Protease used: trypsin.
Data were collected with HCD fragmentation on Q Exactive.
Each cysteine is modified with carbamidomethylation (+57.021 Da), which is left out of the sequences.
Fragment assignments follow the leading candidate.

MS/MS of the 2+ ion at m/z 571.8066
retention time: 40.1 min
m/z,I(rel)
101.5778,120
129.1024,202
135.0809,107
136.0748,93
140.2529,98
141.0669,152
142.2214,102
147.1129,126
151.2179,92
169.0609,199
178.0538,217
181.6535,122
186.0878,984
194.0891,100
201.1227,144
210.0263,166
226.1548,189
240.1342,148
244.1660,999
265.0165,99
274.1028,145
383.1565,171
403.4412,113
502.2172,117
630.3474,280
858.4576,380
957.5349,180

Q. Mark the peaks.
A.
244.1660	y2
186.0878	b2
858.4576	y8
630.3474	y6
129.1024	y1-H2O
169.0609	b2-NH3
226.1548	y2-H2O
957.5349	y9
383.1565	b4-NH3
274.1028	int(SEG)
201.1227	int(IS)
147.1129	y1

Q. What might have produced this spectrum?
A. ANVDISEGIPK
Est. probability: 0.99
Could also be: nothing close

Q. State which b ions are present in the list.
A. b2.